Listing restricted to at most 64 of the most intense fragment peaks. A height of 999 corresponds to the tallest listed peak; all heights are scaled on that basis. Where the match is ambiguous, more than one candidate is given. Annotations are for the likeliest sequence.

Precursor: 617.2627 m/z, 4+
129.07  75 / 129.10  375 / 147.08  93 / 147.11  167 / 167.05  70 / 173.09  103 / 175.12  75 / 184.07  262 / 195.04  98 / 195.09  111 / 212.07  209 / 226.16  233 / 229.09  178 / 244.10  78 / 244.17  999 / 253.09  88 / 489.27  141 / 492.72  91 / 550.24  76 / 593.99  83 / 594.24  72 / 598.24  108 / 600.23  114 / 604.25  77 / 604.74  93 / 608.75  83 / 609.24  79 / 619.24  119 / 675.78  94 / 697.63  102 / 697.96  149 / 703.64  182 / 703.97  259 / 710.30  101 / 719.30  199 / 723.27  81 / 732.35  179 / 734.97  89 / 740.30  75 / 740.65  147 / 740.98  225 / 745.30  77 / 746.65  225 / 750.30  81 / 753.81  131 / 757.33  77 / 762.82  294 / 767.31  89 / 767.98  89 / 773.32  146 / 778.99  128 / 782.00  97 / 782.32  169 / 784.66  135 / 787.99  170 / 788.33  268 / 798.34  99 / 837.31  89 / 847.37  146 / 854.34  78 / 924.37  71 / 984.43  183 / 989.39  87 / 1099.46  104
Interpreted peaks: {"int. GA": 129.07, "y1-H2O": 129.10, "y1": 147.11, "b2-NH3": 212.07, "y2-H2O": 226.16, "b2": 229.09, "y2": 244.17, "int. HD": 253.09, "y5": 489.27, "y10++": 492.72, "y11++": 550.24, "y13++": 675.78, "y20+++": 703.64, "y20+++ 13C": 703.97, "y14-H2O++": 710.30, "y14++": 719.30, "y8": 732.35, "b6-NH3": 740.30, "y21+++": 746.65, "y15-H2O++": 753.81, "b6": 757.33, "y15++": 762.82, "y22+++": 784.66, "y16++": 798.34, "y9": 847.37, "b7-NH3": 854.34, "y10": 984.43, "b18++": 989.39, "y11": 1099.46}
Proposed sequence: NNENRENASSNHDHDDGASGTPK
Probability correct: 99%
Modifications: none; Elemental formula: C94H144N36O43; Theoretical neutral mass: 2465.0188 Da; Error: +1.2 ppm; Explained intensity: 57%; Bonds covered: 15 of 22; Organism: Homo sapiens; Neutral mass: 2465.022 Da

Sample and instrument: The sample derives from Homo sapiens. Digestion of the proteins employed trypsin. MS instrument: Orbitrap Exploris 480 | fragmentation: HCD.